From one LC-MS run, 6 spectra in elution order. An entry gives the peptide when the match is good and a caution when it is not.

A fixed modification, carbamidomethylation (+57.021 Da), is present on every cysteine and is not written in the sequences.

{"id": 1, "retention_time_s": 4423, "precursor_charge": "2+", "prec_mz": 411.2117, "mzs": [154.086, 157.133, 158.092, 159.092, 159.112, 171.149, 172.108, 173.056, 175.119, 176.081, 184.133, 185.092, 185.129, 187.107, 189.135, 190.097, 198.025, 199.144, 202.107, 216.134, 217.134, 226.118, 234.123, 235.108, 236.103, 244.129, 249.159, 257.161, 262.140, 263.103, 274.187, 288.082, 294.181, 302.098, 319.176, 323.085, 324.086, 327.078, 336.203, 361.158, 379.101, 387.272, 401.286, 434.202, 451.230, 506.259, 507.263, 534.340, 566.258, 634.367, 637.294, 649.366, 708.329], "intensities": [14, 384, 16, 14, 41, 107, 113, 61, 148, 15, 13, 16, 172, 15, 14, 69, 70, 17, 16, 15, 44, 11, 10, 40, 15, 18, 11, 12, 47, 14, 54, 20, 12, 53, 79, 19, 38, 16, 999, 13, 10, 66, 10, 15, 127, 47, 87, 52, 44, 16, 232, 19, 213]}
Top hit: LAADDFR[+14.0157]
Probability correct: 0.85
Close rivals: none of these [0.15]
Monoisotopic mass: 820.4079 Da
Mass error: +1.1 ppm
Bonds covered: 6 of 6
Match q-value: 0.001
Peak labels: 157.133 (a2) | 172.108 (y1-NH3) | 185.129 (b2) | 189.135 (y1) | 235.108 (internal DF-CO) | 263.103 (internal DF) | 302.098 (internal ADD) | 319.176 (y2-NH3) | 336.203 (y2) | 434.202 (y3-NH3) | 451.230 (y3) | 566.258 (y4) | 637.294 (y5) | 708.329 (y6)

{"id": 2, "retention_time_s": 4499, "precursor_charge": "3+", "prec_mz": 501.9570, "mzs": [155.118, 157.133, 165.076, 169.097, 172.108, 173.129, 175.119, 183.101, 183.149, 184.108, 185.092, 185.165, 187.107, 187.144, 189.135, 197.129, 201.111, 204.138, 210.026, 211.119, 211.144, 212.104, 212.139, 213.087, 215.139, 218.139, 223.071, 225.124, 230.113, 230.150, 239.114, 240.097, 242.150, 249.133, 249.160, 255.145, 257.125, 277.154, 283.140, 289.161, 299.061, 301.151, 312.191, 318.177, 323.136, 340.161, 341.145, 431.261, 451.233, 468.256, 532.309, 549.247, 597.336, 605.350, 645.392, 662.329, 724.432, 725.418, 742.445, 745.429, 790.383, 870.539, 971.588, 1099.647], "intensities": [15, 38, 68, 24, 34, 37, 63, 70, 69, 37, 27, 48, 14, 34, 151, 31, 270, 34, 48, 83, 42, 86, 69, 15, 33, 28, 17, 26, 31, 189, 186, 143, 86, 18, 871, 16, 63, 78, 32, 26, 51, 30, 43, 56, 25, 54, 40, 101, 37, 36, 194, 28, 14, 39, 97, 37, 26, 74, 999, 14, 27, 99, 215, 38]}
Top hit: YIQQTKPLTLER[+14.0157]
Probability correct: 0.70
Close rivals: YIQQTKPLTLE[+14.0157]R [0.20]
Localization is not certain.
Source protein: Cleavage and polyadenylation specificity factor subunit 5 (Nudt21, Q9CQF3)
Species: Mus musculus
Peak labels under the best match: 172.108 (y1-NH3) | 183.149 (internal PL-CO) | 187.144 (internal LT-CO) | 189.135 (y1) | 197.129 (internal LT-H2O) | 211.144 (internal PL) | 212.104 (internal QT-H2O) | 212.139 (internal TK-H2O) | 215.139 (internal LT) | 230.113 (internal QT) | 230.150 (internal TK) | 242.150 (internal IQ) | 249.160 (a2) | 257.125 (internal QQ) | 277.154 (b2) | 301.151 (y2-NH3) | 312.191 (internal PLT) | 318.177 (y2) | 431.261 (y3) | 532.309 (y4) | 605.350 (y10-H2O(2+)) | 645.392 (y5) | 724.432 (y6-H2O) | 725.418 (y6-NH3) | 742.445 (y6) | 870.539 (y7) | 971.588 (y8) | 1099.647 (y9)

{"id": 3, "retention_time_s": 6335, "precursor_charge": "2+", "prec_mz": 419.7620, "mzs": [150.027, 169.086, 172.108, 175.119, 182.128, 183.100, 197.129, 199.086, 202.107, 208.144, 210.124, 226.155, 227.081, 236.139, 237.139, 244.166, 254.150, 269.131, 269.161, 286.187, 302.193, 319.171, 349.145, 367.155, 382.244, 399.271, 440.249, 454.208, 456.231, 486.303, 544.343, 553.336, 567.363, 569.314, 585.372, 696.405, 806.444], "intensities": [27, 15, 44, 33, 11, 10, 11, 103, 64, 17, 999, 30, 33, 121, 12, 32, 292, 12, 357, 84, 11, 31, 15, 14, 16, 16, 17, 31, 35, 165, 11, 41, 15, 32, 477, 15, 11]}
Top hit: TVAPALPR[+14.0157]
Probability correct: 0.30
Close rivals: none of these [0.70]
Peak labels: 172.108 (y1-NH3) | 244.166 (a3) | 254.150 (b3-H2O) | 269.161 (y2-NH3) | 286.187 (y2) | 382.244 (y3-NH3) | 399.271 (y3) | 440.249 (b5) | 553.336 (b6) | 567.363 (y5)

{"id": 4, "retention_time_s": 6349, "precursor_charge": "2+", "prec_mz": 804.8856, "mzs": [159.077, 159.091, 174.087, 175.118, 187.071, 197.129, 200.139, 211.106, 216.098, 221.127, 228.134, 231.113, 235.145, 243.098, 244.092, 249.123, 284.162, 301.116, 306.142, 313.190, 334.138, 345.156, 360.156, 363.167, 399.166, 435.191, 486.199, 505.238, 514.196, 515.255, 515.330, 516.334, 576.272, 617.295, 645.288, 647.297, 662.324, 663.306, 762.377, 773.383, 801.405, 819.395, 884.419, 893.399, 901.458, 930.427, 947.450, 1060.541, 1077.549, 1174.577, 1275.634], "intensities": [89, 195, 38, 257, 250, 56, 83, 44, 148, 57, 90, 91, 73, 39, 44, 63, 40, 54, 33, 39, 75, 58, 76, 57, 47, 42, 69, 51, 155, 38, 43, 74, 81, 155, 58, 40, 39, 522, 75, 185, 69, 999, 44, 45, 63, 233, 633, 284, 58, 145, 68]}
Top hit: GEFTNLQGVSAASS[+27.9949]GR
Probability correct: 0.45
Close rivals: GEFTNLQGVSAAS[+27.9949]SGR [0.45]
Localization is not certain.
Source protein: Tripartite motif-containing protein 3 (Trim3, Q9R1R2)
Species: Mus musculus
Peak labels under the best match: 159.077 (a2) | 175.118 (y1) | 187.071 (b2) | 200.139 (internal NL-CO) | 216.098 (internal TN) | 221.127 (internal FT-CO) | 228.134 (internal NL) | 231.113 (internal FT-H2O) | 249.123 (internal FT) | 306.142 (a3) | 334.138 (b3) | 345.156 (internal FTN-H2O) | 363.167 (internal FTN) | 435.191 (b4) | 505.238 (y5) | 576.272 (y6) | 645.288 (b6-NH3) | 662.324 (b6) | 663.306 (y7) | 762.377 (y8) | 819.395 (y9) | 930.427 (y10-NH3) | 947.450 (y10) | 1060.541 (y11) | 1174.577 (y12) | 1275.634 (y13)

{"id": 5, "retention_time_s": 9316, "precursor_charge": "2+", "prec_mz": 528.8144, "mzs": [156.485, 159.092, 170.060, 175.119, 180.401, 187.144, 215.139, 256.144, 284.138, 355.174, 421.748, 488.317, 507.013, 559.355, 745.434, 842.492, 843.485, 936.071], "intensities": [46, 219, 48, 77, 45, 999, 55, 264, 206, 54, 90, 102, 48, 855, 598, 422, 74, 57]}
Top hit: TLPWASVLR[+14.0157]
Probability correct: 0.60
Close rivals: none of these [0.40]
Peak labels: 159.092 (immonium W) | 187.144 (a2) | 215.139 (b2) | 256.144 (internal PW-CO) | 284.138 (internal PW) | 355.174 (internal PWA) | 421.748 (y7(2+)) | 488.317 (y4) | 559.355 (y5) | 745.434 (y6) | 842.492 (y7)

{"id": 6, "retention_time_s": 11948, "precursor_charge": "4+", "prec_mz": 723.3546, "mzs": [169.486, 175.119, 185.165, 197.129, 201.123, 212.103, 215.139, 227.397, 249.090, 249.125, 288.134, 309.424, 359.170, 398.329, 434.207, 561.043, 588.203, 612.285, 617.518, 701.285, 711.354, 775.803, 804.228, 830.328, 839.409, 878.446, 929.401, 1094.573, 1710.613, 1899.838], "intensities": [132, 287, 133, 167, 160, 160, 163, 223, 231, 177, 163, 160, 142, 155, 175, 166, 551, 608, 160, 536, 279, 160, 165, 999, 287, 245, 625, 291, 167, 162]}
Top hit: HDDGYLEVIGFTM[+15.9949]TSLAALQVGGHGER isolated at M+1
Probability correct: 0.90
Monoisotopic mass: 2888.3763 Da
Bonds covered: 9 of 26
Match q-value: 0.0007
Source protein: Diacylglycerol kinase zeta (Dgkz, Q80UP3)
Species: Mus musculus
Peak labels: 175.119 (y1) | 201.123 (internal SL) | 249.090 (internal TM[+15.9949]) | 249.125 (internal FT) | 588.203 (b5) | 612.285 (y6) | 701.285 (b6) | 711.354 (y7) | 830.328 (b7) | 839.409 (y8) | 929.401 (b8) | 1094.573 (y11)

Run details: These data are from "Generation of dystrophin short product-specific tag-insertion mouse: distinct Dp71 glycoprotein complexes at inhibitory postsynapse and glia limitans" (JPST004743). The sample analysed here came from Mus musculus. Enzyme: trypsin. MS instrument: Q Exactive | fragmentation: HCD.